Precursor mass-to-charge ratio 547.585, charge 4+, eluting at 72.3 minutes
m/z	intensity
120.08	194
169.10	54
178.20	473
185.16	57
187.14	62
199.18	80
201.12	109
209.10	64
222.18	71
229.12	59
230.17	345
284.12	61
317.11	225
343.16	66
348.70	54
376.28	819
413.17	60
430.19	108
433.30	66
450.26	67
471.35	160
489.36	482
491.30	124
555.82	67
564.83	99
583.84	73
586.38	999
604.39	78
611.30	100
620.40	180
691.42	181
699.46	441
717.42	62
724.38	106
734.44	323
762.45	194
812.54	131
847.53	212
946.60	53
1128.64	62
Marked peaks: 201.12 -> int. LS | 229.12 -> int. LD | 230.17 -> whole tag | 317.11 -> int. SND | 343.16 -> int. NDL | 376.28 -> y1 | 430.19 -> int. LSND | 471.35 -> b2 | 489.36 -> y2 | 555.82 -> b8-H2O²⁺ | 564.83 -> b8²⁺ | 586.38 -> b3 | 620.40 -> y3 | 699.46 -> b4 | 717.42 -> y4-NH3 | 734.44 -> y4 | 812.54 -> b5 | 847.53 -> y5 | 946.60 -> y6 | 1128.64 -> b8
Ranked matches:
#1 K(+229.16)LDILSNDLVINMLK(+229.16) | 95%
Modifications: a TMT 6/10/11-plex tag on K1 and a TMT 6/10/11-plex tag on K15
Chemical formula: C93[13C]8H177N21[15N]2O27S
Theoretical neutral mass: 2186.3114 Da
Precursor neutral mass: 2186.311 Da
Order taken from the database: K1-L2, S6-D8

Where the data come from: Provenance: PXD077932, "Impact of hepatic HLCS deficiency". Sample source (organism): Mus musculus. Conditions of this sample: run type: fraction series; material: liver; genotype: Hlcs floxed; time: 24 h fasted; tmt mix: eGFP-injected control and iCre-injected Hlcs liver knockout; fraction: 11. Protease: trypsin. The mass spectrometer used was Orbitrap Fusion Lumos, with HCD as the fragmentation method.